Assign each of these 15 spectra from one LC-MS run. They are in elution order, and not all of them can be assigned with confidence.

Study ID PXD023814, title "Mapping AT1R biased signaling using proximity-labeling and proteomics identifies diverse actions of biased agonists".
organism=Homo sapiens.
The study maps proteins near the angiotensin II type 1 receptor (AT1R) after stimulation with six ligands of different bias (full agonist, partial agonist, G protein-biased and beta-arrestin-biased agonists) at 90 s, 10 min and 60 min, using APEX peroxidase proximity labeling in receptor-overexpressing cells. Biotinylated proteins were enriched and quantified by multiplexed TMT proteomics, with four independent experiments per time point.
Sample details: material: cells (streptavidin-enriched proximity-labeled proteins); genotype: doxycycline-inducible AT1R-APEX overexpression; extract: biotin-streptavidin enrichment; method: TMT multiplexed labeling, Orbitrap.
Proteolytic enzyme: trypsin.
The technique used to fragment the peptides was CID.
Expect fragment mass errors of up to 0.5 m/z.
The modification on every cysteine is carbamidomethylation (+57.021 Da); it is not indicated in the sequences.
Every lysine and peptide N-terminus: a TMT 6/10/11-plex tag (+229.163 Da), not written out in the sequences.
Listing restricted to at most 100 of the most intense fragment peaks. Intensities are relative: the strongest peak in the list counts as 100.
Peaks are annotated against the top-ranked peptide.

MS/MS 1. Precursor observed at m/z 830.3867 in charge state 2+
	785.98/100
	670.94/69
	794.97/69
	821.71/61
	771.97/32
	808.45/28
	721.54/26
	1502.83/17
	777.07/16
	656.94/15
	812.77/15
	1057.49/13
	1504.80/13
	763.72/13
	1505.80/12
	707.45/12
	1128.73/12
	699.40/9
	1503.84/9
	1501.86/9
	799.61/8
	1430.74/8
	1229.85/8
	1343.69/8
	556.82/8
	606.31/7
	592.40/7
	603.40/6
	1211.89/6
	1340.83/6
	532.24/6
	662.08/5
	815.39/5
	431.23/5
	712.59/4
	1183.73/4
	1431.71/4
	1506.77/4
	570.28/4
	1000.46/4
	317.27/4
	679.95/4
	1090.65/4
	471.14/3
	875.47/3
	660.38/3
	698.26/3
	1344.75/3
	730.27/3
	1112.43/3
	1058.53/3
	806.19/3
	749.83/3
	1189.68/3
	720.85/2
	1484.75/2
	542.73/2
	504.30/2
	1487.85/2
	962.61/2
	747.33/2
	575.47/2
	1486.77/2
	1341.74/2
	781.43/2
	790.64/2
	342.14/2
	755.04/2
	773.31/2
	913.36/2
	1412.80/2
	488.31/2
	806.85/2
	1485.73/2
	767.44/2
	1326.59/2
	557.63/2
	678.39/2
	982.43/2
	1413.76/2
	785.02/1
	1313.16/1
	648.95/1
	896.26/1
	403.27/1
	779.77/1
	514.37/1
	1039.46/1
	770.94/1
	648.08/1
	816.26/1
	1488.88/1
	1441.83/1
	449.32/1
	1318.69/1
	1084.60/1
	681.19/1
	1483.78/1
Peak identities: 821.71 [parent-H2O^2+], 1057.49 [y(10)], 1128.73 [y(11)], 1229.85 [y(12)], 1343.69 [y(13)], 603.40 [b(4)], 1340.83 [b(11)], 532.24 [b(3)], 431.23 [b(2)], 570.28 [y(5)], 1000.46 [y(9)], 317.27 [b(1)], 1090.65 [b(9)], 471.14 [y(4)], 875.47 [b(7)], 660.38 [b(5)], 698.26 [y(6)], 1344.75 [y(13) isotope], 1058.53 [y(10) isotope], 1189.68 [b(10)], 504.30 [a(3)], 962.61 [b(8)], 575.47 [a(4)], 1341.74 [b(11) isotope]
Candidate peptides:
  SNTAGSQSQVETEA, carrying a sodium ion in place of a proton (+21.982 Da) at an undetermined site (high, 90%)
Taxon: Homo sapiens | Measured neutral mass: 1658.759 Da

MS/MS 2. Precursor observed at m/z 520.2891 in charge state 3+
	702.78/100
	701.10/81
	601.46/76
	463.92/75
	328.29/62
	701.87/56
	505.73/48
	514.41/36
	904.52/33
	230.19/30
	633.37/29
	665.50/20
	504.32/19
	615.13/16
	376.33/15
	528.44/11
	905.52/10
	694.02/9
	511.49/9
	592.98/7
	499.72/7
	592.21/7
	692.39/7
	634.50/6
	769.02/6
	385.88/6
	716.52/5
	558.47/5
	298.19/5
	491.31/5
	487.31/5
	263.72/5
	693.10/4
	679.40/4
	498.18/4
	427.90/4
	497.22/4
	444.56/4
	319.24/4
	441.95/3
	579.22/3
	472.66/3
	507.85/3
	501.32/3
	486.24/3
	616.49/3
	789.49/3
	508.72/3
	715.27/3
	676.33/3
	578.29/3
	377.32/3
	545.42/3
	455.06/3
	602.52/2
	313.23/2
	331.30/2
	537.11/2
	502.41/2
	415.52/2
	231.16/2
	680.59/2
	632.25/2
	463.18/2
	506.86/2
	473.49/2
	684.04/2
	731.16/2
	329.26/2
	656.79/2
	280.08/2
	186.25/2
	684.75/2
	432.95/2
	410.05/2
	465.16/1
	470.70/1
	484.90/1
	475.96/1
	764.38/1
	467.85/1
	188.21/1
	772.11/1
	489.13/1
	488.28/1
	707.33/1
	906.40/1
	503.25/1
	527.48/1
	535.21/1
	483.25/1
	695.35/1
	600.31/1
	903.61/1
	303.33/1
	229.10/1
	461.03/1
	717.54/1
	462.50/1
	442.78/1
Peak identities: 463.92 [b(6)^2+], 514.41 [parent-H2O^3+], 633.37 [y(3)], 504.32 [y(2)], 615.13 [y(8)^2+], 376.33 [y(1)], 528.44 [b(7)^2+], 634.50 [y(3) isotope], 385.88 [y(4)^2+], 558.47 [y(7)^2+], 507.85 [y(6)^2+], 789.49 [b(5)], 676.33 [b(4)], 377.32 [y(1) isotope], 545.42 [b(3)], 331.30 [b(1)]
Candidate peptides:
  TITMLDEQK, carrying a sodium ion in place of a proton (+21.982 Da) at an undetermined site (low, 40%)
  another sequence or form (low, 60%)
Measured neutral mass: 1557.845 Da

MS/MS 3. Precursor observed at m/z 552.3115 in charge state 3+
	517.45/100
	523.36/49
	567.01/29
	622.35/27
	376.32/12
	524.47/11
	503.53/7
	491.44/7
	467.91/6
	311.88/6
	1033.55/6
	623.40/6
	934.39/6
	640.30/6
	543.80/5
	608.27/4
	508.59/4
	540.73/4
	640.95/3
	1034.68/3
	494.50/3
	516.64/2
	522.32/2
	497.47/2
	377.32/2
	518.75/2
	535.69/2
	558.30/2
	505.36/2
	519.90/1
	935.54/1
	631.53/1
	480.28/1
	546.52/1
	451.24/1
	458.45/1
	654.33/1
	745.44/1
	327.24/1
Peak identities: 517.45 [b(7)^2+], 523.36 [y(2)], 567.01 [b(8)^2+], 622.35 [y(3)], 376.32 [y(1)], 467.91 [b(6)^2+], 311.88 [y(3)^2+], 1033.55 [b(7)], 623.40 [y(3) isotope], 934.39 [b(6)], 640.30 [b(9)^2+], 608.27 [b(3)], 1034.68 [b(7) isotope], 377.32 [y(1) isotope], 935.54 [b(6) isotope]
Candidate peptides:
  TNYPDNVVFK (very high, 99%)
PTMs: only the fixed ones | Molecular formula: C71[13C]8H121N15[15N]2O21 | Calculated mass: 1653.9132 Da | Taxon: Homo sapiens | Measured neutral mass: 1653.913 Da

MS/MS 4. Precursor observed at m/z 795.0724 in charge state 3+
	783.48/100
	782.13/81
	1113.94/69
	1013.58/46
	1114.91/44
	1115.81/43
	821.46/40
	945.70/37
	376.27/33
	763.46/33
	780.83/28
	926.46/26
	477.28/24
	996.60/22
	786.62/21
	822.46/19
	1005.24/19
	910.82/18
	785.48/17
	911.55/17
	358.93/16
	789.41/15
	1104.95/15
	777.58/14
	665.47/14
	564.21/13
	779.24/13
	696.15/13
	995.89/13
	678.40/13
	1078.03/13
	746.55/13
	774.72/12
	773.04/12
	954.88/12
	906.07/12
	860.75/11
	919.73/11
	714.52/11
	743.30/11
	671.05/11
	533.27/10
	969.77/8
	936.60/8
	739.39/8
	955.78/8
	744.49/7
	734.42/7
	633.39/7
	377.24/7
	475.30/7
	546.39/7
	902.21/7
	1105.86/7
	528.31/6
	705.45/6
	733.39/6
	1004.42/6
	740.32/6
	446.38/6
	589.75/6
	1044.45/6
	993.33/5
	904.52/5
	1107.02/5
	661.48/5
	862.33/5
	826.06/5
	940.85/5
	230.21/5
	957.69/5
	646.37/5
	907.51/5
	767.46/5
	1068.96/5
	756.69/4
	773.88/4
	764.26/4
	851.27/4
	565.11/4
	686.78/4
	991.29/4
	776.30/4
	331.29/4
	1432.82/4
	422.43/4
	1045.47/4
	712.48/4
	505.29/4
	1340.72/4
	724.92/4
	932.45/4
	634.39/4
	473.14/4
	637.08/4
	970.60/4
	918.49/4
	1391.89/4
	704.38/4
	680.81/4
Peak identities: 782.13 [b(12)^2+], 821.46 [y(6)], 376.27 [y(1)], 926.46 [y(15)^2+], 822.46 [y(6) isotope], 789.41 [parent-H2O^3+], 696.15 [y(11)^2+], 773.04 [b(12)-H2O^2+], 954.88 [b(16)^2+], 919.73 [b(15)^2+], 743.30 [b(5)], 533.27 [b(3)], 969.77 [y(16)^2+], 739.39 [y(12)^2+], 734.42 [y(5)], 633.39 [y(4)], 377.24 [y(1) isotope], 475.30 [y(2)], 546.39 [y(3)], 528.31 [y(3)-H2O], 446.38 [b(2)], 505.29 [a(3)], 634.39 [y(4) isotope]
Candidate peptides:
  ESSPLYSPTFSDSTSAVK and a sodium ion in place of a proton (+21.982 Da), position not fixed by the fragments (high, 90%)
Taxon: Homo sapiens | Measured neutral mass: 2382.195 Da

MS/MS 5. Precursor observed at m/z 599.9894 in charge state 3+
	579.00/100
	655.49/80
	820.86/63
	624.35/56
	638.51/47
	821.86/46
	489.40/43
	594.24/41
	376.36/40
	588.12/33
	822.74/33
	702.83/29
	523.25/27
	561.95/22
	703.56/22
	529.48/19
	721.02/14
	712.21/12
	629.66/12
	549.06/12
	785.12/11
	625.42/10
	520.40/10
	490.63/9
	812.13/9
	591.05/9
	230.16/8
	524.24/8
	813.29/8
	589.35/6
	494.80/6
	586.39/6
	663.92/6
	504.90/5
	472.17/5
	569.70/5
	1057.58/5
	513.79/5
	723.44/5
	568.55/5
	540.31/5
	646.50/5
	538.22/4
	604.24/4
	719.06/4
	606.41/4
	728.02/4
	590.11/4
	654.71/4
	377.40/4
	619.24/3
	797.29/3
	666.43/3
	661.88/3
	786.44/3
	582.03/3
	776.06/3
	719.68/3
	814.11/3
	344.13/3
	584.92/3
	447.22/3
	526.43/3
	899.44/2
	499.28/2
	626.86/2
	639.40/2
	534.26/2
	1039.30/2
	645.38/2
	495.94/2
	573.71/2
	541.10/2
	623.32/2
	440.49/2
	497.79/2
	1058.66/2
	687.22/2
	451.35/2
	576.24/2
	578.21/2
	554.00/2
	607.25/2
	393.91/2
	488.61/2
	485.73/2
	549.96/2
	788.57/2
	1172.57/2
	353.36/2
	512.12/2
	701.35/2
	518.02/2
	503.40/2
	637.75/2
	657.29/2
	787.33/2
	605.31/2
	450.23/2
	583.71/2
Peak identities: 655.49 [b(9)^2+], 489.40 [y(2)], 594.24 [parent-H2O^3+], 376.36 [y(1)], 702.83 [b(10)-H2O^2+], 561.95 [y(8)-H2O^2+], 529.48 [b(7)^2+], 712.21 [b(10)^2+], 520.40 [b(7)-H2O^2+], 663.92 [y(9)^2+], 1057.58 [b(7)], 723.44 [y(4)-H2O], 728.02 [y(10)^2+], 377.40 [y(1) isotope], 786.44 [b(4)], 344.13 [b(1)], 1058.66 [b(7) isotope], 787.33 [b(4) isotope]
Candidate peptides:
  NQWQLSADDLK + a sodium ion in place of a proton (+21.982 Da) (site open) (high, 90%)
Taxon: Homo sapiens | Measured neutral mass: 1796.946 Da

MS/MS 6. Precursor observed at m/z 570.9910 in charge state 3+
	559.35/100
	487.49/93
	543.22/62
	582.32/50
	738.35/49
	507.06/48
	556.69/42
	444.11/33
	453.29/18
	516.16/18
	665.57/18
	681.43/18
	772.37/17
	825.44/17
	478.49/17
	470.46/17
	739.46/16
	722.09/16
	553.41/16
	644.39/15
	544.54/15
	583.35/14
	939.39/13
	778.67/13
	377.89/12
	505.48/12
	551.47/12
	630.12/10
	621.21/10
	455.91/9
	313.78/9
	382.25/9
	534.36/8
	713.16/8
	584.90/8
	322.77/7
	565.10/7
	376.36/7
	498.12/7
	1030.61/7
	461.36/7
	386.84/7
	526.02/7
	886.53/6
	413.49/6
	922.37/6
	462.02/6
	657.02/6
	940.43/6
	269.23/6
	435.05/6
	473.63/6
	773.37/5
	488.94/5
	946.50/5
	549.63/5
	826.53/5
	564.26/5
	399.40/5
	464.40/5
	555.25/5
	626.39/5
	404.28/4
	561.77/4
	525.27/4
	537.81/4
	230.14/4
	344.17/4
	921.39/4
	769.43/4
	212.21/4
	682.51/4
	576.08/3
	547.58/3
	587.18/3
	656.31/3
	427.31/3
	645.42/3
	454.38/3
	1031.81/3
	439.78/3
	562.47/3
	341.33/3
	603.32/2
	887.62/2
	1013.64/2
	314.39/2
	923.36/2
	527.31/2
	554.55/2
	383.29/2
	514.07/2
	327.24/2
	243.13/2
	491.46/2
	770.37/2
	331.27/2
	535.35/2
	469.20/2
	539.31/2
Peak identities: 487.49 [b(7)^2+], 543.22 [b(3)], 582.32 [y(5)], 738.35 [y(7)], 507.06 [b(8)-H2O^2+], 444.11 [b(2)], 453.29 [y(4)], 516.16 [b(8)^2+], 665.57 [b(11)^2+], 681.43 [y(6)], 772.37 [b(5)], 825.44 [y(8)], 478.49 [b(7)-H2O^2+], 470.46 [y(9)^2+], 739.46 [y(7) isotope], 722.09 [b(12)^2+], 644.39 [b(4)], 583.35 [y(5) isotope], 939.39 [y(9)], 778.67 [b(13)^2+], 630.12 [b(10)^2+], 382.25 [y(3)], 534.36 [y(10)^2+], 584.90 [y(11)^2+], 1030.61 [b(8)], 886.53 [b(6)], 940.43 [y(9) isotope], 269.23 [y(2)], 773.37 [b(5) isotope], 826.53 [y(8) isotope], 564.26 [y(5)-H2O], 682.51 [y(6) isotope], 645.42 [b(4) isotope], 454.38 [y(4) isotope], 1031.81 [b(8) isotope], 887.62 [b(6) isotope], 383.29 [y(3) isotope]
Candidate peptides:
  TLVTQNSGVEALIH (very high, 99%)
PTMs: only the fixed ones | Molecular formula: C72[13C]4H128N19[15N]O24 | Calculated mass: 1709.9515 Da | Taxon: Homo sapiens | Measured neutral mass: 1709.951 Da

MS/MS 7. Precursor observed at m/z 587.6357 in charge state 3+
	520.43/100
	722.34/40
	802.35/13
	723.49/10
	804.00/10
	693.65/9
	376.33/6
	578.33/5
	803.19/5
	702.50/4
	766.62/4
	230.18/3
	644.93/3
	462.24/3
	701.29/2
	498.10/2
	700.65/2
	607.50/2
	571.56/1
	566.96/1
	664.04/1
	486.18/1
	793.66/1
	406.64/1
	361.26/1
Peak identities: 520.43 [y(7)^2+], 722.34 [b(4)], 723.49 [b(4) isotope], 693.65 [b(10)^2+], 376.33 [y(1)], 578.33 [y(3)], 361.26 [b(1)]
Candidate peptides:
  MFVDLNPDSDK with a sodium ion in place of a proton (+21.982 Da) (unlocalised) (high, 90%)
Measured neutral mass: 1759.885 Da

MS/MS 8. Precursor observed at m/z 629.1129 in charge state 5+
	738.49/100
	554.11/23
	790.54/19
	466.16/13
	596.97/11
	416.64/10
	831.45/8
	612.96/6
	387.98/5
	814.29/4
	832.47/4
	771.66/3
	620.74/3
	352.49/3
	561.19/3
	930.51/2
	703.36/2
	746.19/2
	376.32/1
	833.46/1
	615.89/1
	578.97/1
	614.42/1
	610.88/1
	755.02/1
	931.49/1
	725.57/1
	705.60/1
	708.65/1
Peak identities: 738.49 [y(17)^3+], 554.11 [y(7)^2+], 596.97 [y(13)^3+], 831.45 [b(7)], 832.47 [b(7) isotope], 561.19 [b(3)], 930.51 [b(8)], 703.36 [b(5)], 931.49 [b(8) isotope]
Candidate peptides:
  SIMAAAGVPVVEGYHGEDQSDQCLK with a sodium ion in place of a proton (+21.982 Da); the site is not settled (low, 40%)
  another sequence or form (low, 60%)
Measured neutral mass: 3140.528 Da

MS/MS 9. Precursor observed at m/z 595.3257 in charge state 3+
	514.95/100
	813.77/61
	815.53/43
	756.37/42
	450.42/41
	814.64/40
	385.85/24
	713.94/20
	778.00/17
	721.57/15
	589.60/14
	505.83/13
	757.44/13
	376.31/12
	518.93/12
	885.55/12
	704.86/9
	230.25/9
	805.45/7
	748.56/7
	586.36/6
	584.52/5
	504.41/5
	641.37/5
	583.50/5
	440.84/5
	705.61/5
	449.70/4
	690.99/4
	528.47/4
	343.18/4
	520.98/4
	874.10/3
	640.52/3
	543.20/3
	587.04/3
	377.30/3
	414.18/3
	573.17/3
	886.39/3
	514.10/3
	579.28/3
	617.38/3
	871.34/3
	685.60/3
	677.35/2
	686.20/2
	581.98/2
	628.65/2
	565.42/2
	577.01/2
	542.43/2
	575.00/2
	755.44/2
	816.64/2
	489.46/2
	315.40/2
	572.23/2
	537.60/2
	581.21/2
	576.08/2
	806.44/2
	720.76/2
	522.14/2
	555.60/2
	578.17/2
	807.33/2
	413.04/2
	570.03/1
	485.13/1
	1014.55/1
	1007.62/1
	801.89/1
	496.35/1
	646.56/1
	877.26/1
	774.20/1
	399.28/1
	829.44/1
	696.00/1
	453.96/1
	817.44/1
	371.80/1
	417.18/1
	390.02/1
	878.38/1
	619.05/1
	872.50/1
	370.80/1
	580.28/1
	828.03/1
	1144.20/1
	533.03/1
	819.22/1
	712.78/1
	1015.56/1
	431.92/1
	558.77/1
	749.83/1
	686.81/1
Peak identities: 514.95 [y(6)^2+], 756.37 [b(5)], 450.42 [y(5)^2+], 721.57 [y(10)^2+], 589.60 [parent-H2O^3+], 505.83 [y(6)-H2O^2+], 757.44 [b(5) isotope], 376.31 [y(1)], 518.93 [b(7)^2+], 885.55 [b(6)], 704.86 [b(10)^2+], 748.56 [y(4)], 584.52 [b(8)^2+], 504.41 [y(2)], 528.47 [b(3)], 343.18 [b(1)], 377.30 [y(1) isotope], 886.39 [b(6) isotope], 617.38 [y(3)]
Candidate peptides:
  LANIDEEMLQK + a sodium ion in place of a proton (+21.982 Da) (site open) (high, 90%)
Taxon: Homo sapiens | Measured neutral mass: 1782.955 Da

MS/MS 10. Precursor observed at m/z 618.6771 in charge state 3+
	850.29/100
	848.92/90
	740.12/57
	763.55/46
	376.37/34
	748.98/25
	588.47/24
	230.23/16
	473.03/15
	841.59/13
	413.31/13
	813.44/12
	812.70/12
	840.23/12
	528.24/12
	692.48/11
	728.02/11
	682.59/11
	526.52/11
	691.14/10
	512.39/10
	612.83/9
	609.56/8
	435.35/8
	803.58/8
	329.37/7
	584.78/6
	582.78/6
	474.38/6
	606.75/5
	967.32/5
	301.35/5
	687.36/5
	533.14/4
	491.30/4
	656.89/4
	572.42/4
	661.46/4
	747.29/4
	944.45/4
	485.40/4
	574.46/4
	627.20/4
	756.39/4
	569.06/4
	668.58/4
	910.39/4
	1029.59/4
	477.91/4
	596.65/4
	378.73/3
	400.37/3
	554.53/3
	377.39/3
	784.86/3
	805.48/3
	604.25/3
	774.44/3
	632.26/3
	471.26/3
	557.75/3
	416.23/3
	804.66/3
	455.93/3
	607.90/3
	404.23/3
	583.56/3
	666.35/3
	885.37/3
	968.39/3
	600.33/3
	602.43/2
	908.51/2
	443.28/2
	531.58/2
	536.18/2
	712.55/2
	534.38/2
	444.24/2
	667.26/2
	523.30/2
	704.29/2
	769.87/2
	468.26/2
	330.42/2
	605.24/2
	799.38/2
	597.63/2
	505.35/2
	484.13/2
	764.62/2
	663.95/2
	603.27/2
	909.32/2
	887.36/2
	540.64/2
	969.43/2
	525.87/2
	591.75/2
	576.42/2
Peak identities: none
Candidate peptides: unidentified
Measured neutral mass: 1853.009 Da

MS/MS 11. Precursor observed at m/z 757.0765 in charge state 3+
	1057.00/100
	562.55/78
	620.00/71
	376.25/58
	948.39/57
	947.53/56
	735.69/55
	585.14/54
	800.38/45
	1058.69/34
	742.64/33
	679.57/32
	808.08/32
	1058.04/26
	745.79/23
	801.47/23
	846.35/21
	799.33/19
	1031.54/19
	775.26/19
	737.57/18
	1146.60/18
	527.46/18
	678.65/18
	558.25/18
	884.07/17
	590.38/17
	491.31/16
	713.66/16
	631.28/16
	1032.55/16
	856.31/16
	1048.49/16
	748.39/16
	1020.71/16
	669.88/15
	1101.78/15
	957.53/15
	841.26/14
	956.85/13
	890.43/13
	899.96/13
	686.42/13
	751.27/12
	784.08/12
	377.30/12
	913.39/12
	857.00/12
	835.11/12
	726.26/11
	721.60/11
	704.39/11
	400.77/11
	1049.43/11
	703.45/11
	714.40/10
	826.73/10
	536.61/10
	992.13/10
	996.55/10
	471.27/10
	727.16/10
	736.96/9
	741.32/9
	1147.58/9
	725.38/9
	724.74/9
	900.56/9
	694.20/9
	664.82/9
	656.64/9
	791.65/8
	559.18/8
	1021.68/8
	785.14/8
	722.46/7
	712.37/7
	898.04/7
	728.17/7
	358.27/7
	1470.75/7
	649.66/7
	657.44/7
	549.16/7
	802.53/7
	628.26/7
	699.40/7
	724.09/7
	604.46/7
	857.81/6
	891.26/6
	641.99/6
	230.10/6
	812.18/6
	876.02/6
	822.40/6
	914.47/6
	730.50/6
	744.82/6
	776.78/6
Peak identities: 620.00 [y(9)^2+], 376.25 [y(1)], 947.53 [b(17)^2+], 735.69 [b(13)^2+], 585.14 [b(10)^2+], 800.38 [y(5)], 808.08 [y(13)^2+], 801.47 [y(5) isotope], 1031.54 [b(9)], 678.65 [b(12)^2+], 558.25 [b(4)], 590.38 [y(3)], 491.31 [y(2)], 856.31 [y(14)^2+], 669.88 [b(12)-H2O^2+], 1101.78 [y(8)], 956.85 [y(16)^2+], 899.96 [y(15)^2+], 686.42 [y(4)-NH3], 784.08 [b(14)^2+], 377.30 [y(1) isotope], 913.39 [y(6)], 726.26 [b(13)-H2O^2+], 400.77 [y(5)^2+], 703.45 [y(4)], 992.13 [y(17)^2+], 996.55 [y(7)-H2O], 471.27 [b(3)], 559.18 [b(4) isotope], 712.37 [b(6)], 628.26 [b(11)^2+], 914.47 [y(6) isotope]
Candidate peptides:
  GALSPGGFDDSTLPLVDK and a sodium ion in place of a proton (+21.982 Da), position not fixed by the fragments (high, 90%)
Taxon: Homo sapiens | Measured neutral mass: 2268.208 Da

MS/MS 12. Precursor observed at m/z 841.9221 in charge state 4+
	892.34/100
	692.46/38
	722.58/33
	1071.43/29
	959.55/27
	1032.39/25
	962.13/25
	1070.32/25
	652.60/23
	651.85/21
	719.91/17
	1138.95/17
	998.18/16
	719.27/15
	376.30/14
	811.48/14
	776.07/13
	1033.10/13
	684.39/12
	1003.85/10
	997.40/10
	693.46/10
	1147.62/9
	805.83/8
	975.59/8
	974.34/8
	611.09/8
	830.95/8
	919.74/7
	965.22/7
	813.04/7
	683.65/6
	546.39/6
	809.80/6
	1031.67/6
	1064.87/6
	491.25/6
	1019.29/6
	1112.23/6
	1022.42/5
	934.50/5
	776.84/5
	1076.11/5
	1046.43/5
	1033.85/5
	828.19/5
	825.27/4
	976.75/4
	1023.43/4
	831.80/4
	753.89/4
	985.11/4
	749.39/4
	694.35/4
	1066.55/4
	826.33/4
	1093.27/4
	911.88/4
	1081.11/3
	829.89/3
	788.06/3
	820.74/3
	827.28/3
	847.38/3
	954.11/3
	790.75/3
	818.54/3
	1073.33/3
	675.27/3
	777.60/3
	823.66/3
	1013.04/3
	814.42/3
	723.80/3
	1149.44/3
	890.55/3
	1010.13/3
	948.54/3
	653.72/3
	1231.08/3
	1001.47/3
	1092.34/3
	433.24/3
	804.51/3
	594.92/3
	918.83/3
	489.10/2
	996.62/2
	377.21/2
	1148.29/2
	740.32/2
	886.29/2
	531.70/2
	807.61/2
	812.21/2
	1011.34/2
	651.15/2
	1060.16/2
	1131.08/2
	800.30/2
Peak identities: none
Candidate peptides: unknown
Measured neutral mass: 3363.659 Da

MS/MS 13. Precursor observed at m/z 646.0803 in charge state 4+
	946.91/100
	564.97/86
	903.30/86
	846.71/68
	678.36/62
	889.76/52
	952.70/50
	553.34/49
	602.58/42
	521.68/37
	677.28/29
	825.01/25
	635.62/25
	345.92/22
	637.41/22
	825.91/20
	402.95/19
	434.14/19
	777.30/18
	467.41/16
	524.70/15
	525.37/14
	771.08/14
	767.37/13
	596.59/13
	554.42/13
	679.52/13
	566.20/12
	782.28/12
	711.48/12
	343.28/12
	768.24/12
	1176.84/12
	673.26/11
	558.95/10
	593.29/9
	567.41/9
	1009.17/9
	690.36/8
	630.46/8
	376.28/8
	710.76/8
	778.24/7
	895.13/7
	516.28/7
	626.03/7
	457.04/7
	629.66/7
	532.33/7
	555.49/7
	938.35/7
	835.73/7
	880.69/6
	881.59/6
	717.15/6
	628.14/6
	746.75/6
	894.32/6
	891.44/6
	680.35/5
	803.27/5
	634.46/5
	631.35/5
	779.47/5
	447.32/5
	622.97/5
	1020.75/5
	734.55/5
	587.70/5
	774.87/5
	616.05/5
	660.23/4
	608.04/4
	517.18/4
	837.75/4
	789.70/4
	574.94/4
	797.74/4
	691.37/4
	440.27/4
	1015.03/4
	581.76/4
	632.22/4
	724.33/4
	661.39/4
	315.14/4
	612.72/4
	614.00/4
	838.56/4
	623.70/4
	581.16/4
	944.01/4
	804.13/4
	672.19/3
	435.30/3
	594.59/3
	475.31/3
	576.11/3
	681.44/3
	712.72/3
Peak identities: 946.91 [y(15)^2+], 903.30 [b(13)^2+], 846.71 [b(12)^2+], 678.36 [y(5)], 889.76 [y(14)^2+], 952.70 [b(14)^2+], 553.34 [b(3)], 521.68 [y(8)^2+], 677.28 [y(16)^3+], 825.01 [y(13)^2+], 345.92 [b(4)^2+], 402.95 [b(5)^2+], 434.14 [y(3)], 777.30 [y(6)], 467.41 [b(6)^2+], 524.70 [b(7)^2+], 525.37 [a(3)], 771.08 [b(11)^2+], 767.37 [y(12)^2+], 554.42 [b(3) isotope], 679.52 [y(5) isotope], 343.28 [b(1)], 1009.17 [b(15)^2+], 690.36 [b(4)], 710.76 [y(11)^2+], 778.24 [y(6) isotope], 691.37 [b(4) isotope], 440.27 [b(2)], 1015.03 [y(16)^2+], 315.14 [a(1)], 435.30 [y(3) isotope]
Candidate peptides:
  IPIHNEDITYDELVLMMQR with a sodium ion in place of a proton (+21.982 Da) (unlocalised) (high, 90%)
Taxon: Homo sapiens | Measured neutral mass: 2580.292 Da

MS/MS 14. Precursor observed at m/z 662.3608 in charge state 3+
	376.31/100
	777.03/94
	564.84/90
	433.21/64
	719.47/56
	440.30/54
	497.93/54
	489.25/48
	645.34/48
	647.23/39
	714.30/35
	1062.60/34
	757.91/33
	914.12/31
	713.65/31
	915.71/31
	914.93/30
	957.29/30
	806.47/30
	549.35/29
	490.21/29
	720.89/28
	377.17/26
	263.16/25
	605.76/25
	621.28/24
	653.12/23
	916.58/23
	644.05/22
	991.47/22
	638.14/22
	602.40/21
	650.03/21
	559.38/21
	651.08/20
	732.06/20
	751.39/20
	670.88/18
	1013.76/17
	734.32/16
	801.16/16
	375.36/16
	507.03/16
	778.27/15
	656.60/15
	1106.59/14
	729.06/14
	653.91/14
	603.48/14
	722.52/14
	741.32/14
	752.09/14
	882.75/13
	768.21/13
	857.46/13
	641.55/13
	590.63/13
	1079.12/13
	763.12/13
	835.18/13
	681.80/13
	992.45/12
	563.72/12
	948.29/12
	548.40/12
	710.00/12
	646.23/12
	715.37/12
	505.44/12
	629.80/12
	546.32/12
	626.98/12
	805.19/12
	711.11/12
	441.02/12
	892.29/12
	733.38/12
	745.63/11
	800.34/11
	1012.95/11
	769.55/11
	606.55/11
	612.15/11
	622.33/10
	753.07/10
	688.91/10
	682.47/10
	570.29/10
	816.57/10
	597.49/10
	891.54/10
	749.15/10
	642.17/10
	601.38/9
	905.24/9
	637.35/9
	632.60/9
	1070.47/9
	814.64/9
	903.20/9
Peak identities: none
Candidate peptides: unidentified
Measured neutral mass: 1984.061 Da

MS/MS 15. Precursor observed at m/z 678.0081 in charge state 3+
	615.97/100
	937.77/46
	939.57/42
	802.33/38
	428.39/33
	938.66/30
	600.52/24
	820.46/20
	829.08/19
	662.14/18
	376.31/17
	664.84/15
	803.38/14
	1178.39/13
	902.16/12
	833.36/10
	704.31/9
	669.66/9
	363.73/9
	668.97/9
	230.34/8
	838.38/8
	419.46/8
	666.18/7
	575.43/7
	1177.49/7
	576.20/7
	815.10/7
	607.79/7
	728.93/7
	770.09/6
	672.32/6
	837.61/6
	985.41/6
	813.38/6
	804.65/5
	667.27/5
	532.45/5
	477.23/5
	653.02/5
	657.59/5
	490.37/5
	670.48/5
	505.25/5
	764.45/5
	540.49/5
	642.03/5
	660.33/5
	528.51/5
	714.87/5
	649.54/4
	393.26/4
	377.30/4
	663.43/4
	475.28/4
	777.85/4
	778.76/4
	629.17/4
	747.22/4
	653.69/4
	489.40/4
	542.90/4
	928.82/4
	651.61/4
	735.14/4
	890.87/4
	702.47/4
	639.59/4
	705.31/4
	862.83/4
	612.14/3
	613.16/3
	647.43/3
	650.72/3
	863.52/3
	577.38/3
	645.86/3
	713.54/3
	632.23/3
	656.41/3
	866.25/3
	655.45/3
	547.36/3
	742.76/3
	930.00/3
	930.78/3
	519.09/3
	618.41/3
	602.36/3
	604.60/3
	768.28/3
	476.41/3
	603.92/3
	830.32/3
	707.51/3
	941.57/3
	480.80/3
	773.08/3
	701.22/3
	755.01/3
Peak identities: 615.97 [y(8)^2+], 802.33 [b(4)], 600.52 [b(7)^2+], 820.46 [y(11)^2+], 829.08 [b(11)^2+], 376.31 [y(1)], 664.84 [b(8)^2+], 803.38 [b(4) isotope], 833.36 [y(5)], 704.31 [y(4)], 505.25 [y(2)], 393.26 [b(1)], 377.30 [y(1) isotope], 705.31 [y(4) isotope]
Candidate peptides:
  YFFDFLDEQAEK, carrying a sodium ion in place of a proton (+21.982 Da) at an undetermined site (high, 90%)
Taxon: Homo sapiens | Measured neutral mass: 2031.002 Da